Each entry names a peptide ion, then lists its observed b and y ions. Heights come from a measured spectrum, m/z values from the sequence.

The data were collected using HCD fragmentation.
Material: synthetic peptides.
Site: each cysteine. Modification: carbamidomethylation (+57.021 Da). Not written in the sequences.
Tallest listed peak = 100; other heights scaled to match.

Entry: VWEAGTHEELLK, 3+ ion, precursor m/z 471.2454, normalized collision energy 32
* 1126.57|21 (y(10))
* 1039.45|3 (b(9))
* 997.53|74 (y(9))
* 926.49|47 (y(8))
* 869.47|14 (y(7))
* 768.43|45 (y(6))
* 656.83|47 (y(11)^2)
* 631.37|40 (y(5))
* 563.79|84 (y(10)^2)
* 502.32|21 (y(4))
* 499.27|98 (y(9)^2)
* 463.75|50 (y(8)^2)
* 435.24|19 (y(7)^2)
* 415.20|3 (b(3))
* 384.72|43 (y(6)^2)
* 373.28|17 (y(3))
* 286.15|57 (b(2))
* 260.20|47 (y(2))
* 147.11|100 (y(1))

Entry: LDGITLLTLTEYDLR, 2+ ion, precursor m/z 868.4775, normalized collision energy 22
* 1507.84|2 (y(13))
* 1448.75|4 (b(13))
* 1337.73|54 (y(11))
* 1333.72|2 (b(12))
* 1236.68|27 (y(10))
* 1170.66|3 (b(11))
* 1123.60|66 (y(9))
* 1041.62|6 (b(10))
* 1010.52|100 (y(8))
* 940.57|12 (b(9))
* 909.47|45 (y(7))
* 827.49|14 (b(8))
* 796.38|70 (y(6))
* 754.42|2 (y(13)^2)
* 726.44|35 (b(7))
* 695.34|23 (y(5))
* 669.37|4 (y(11)^2)
* 613.36|45 (b(6))
* 566.29|18 (y(4))
* 500.27|21 (b(5))
* 403.23|9 (y(3))
* 399.22|21 (b(4))
* 288.20|15 (y(2))
* 286.14|17 (b(3))
* 229.12|3 (b(2))
* 175.12|5 (y(1))

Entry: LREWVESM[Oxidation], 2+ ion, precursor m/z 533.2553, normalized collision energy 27
* 952.42|3 (y(7))
* 900.46|49 (b(7))
* 813.43|69 (b(6))
* 684.38|38 (b(5))
* 585.31|12 (b(4))
* 481.20|2 (y(4))
* 476.71|3 (y(7)^2)
* 450.73|3 (b(7)^2)
* 399.24|3 (b(3))
* 382.13|6 (y(3))
* 293.16|1 (b(4)^2)
* 270.19|4 (b(2))
* 253.09|64 (y(2))
* 166.05|100 (y(1))

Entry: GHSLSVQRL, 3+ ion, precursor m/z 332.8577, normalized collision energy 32
* 602.36|5 (y(5))
* 515.33|22 (y(4))
* 482.24|12 (b(5))
* 416.26|100 (y(3))
* 395.20|7 (b(4))
* 288.20|17 (y(2))
* 282.12|40 (b(3))
* 195.09|66 (b(2))
* 132.10|7 (y(1))

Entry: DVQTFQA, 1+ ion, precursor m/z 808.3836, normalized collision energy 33
* 591.28|11 (b(5))
* 444.21|71 (b(4))
* 365.18|23 (y(3))
* 343.16|100 (b(3))
* 218.11|43 (y(2))
* 215.10|77 (b(2))

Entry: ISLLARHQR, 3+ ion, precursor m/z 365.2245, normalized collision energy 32
* 490.79|100 (y(8)^2)
* 460.28|7 (b(8)^2)
* 447.28|27 (y(7)^2)
* 440.24|13 (y(3))
* 390.73|13 (y(6)^2)
* 334.19|6 (y(5)^2)
* 314.21|3 (b(3))
* 303.18|4 (y(2))
* 298.67|1 (y(4)^2)
* 201.12|23 (b(2))
* 175.12|23 (y(1))

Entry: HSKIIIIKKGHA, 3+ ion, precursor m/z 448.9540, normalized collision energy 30
* 992.66|11 (y(9))
* 879.58|21 (y(8))
* 805.53|13 (b(7))
* 766.49|47 (y(7))
* 692.45|41 (b(6))
* 653.41|100 (y(6))
* 604.40|31 (y(11)^2)
* 579.36|58 (b(5))
* 560.88|19 (y(10)^2)
* 559.87|10 (b(10)^2)
* 540.33|98 (y(5))
* 466.28|28 (b(4))
* 440.29|11 (y(8)^2)
* 412.23|64 (y(4))
* 403.27|15 (b(7)^2)
* 383.75|34 (y(7)^2)
* 346.73|36 (b(6)^2)
* 327.21|26 (y(6)^2)
* 290.18|25 (b(5)^2)
* 284.14|27 (y(3))
* 270.67|10 (y(5)^2)
* 233.64|8 (b(4)^2)
* 227.11|26 (y(2))
* 225.10|34 (b(2))

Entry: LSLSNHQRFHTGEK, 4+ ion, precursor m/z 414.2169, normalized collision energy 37
* 1139.57|12 (y(9))
* 1002.51|42 (y(8))
* 874.45|29 (y(7))
* 727.37|15 (y(12)^2)
* 718.35|18 (y(6))
* 670.83|99 (y(11)^2)
* 627.31|26 (y(10)^2)
* 571.28|36 (y(5))
* 570.29|63 (y(9)^2)
* 501.76|8 (y(8)^2)
* 447.55|14 (y(11)^3)
* 441.23|5 (b(11)^3)
* 434.22|100 (y(4))
* 380.53|6 (y(9)^3)
* 333.18|74 (y(3))
* 276.16|22 (y(2))
* 201.12|92 (b(2))
* 147.11|95 (y(1))

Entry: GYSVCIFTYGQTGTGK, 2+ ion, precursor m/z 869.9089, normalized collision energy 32
* 1518.73|2 (y(14))
* 1431.69|4 (y(13))
* 1332.63|37 (y(12))
* 1172.59|33 (y(11))
* 1059.51|100 (y(10))
* 912.44|59 (y(9))
* 811.39|46 (y(8))
* 680.31|4 (b(6))
* 648.33|63 (y(7))
* 591.31|11 (y(6))
* 567.22|3 (b(5))
* 463.25|41 (y(5))
* 407.19|7 (b(4))
* 362.20|25 (y(4))
* 308.12|45 (b(3))
* 305.18|10 (y(3))
* 221.09|35 (b(2))
* 204.13|16 (y(2))
* 147.11|5 (y(1))

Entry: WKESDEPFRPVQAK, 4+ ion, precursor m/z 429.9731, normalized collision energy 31
* 942.55|1 (y(8))
* 845.50|3 (y(7))
* 701.85|6 (y(12)^2)
* 698.43|2 (y(6))
* 646.28|6 (b(5))
* 637.33|6 (y(11)^2)
* 593.81|3 (y(10)^2)
* 542.33|7 (y(5))
* 536.30|7 (y(9)^2)
* 531.26|2 (b(4))
* 510.94|6 (y(13)^3)
* 471.78|100 (y(8)^2)
* 444.22|2 (b(3))
* 423.25|23 (y(7)^2)
* 349.72|6 (y(6)^2)
* 346.21|3 (y(3))
* 323.65|2 (b(5)^2)
* 314.86|26 (y(8)^3)
* 218.15|10 (y(2))
* 147.11|16 (y(1))